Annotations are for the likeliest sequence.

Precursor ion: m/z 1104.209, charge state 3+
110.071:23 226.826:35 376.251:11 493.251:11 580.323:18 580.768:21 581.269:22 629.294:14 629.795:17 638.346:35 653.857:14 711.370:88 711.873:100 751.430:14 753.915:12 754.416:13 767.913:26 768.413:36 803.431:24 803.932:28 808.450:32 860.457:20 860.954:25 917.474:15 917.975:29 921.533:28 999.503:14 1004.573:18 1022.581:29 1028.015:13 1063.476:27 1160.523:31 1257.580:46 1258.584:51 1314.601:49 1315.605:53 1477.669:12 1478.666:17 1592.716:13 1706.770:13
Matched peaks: y4 = 493.251, y10 = 1063.476, y11 +P = 1160.523, y11²⁺ = 580.768, y12 +P = 1257.580, y12²⁺ = 629.294, y13 +G = 1314.601, y14 +Y = 1477.669, b1 +[TMTpro]-A = 376.251, b3 +FD = 638.346, b4 +L = 751.430, b5 +G = 808.450, b6 +I = 921.533, b7 +T = 1022.581, b8²⁺ +H = 580.323, b9²⁺ +F = 653.857, b10²⁺ +D = 711.370, b11²⁺ +L = 767.913, b12²⁺ +A = 803.431, b13²⁺ +N = 860.457, b14²⁺ +N = 917.474, b7-H2O = 1004.573, immonium H = 110.071, y11²⁺ 13C = 581.269, y12²⁺ 13C = 629.795, b10²⁺ 13C = 711.873, b11²⁺ 13C = 768.413, b12²⁺ 13C = 803.932, b13²⁺ 13C = 860.954, b14²⁺ 13C = 917.975, y12 13C = 1258.584, y13 13C = 1315.605, y14 13C = 1478.666
Leading candidate: [TMTpro]-AFDLGITHFDLANNYGPPPGSAEENFGR (99%)
PTMs: a TMTpro tag on the N-terminus
Monoisotopic mass: 3309.6015 Da
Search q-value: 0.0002
Observed mass: 3309.605 Da
Order not shown by the fragments: F2-D3, P19-E24, N25-R28

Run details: The enzyme used for digestion was trypsin. Spectra from Orbitrap Fusion Lumos.